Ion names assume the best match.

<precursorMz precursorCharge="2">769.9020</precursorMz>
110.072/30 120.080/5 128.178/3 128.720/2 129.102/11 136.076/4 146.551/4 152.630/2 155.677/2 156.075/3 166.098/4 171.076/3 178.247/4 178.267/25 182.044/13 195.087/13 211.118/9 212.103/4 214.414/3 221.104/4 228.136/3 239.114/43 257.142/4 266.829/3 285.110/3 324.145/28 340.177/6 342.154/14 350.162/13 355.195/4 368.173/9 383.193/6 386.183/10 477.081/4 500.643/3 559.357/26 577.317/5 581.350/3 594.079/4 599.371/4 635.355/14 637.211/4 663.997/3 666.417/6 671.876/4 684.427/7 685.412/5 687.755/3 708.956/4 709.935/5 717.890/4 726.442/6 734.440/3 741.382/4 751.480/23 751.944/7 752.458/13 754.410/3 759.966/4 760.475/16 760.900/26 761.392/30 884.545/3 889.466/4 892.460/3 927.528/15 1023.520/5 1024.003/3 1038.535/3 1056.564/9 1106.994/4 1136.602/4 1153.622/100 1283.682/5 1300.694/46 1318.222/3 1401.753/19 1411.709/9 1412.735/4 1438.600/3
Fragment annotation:
y5	559.357
y9	927.528
y10 +E	1056.564
y11 +P	1153.622
y11++	577.317
y12 +F	1300.694
b2 +HT	239.114
b3 +F	386.183
y7-NH3	754.410
y11-NH3	1136.602
b2-H2O	221.104
b3-H2O	368.173
a2	211.118
precursor-H2O++	760.900
precursor-NH3++	761.392
int PEGV	383.193
imm. H	110.072
imm. F	120.080
Peptide: HTFPEGVPDGILTR (90%)
Modified residues: none; Calculated mass: 1537.7889 Da; Precursor error: +0.4 ppm; Share of listed intensity explained: 49%; Source protein: WD repeat and HMG-box DNA-binding protein 1 (WDHD1, O75717); Location: 79-92; Organism: Homo sapiens; Measured neutral mass: 1537.789 Da; Order taken from the database: H1-T2, G6-D9, G10-R14

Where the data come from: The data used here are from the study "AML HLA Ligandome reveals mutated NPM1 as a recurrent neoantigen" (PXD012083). Material from Homo sapiens was analysed. Sample conditions: clinical group: acute myeloid leukemia; extract: HLA-bound peptides (immunoprecipitation). Note that the peptides were measured with no protease digestion. The fragments were produced by HCD.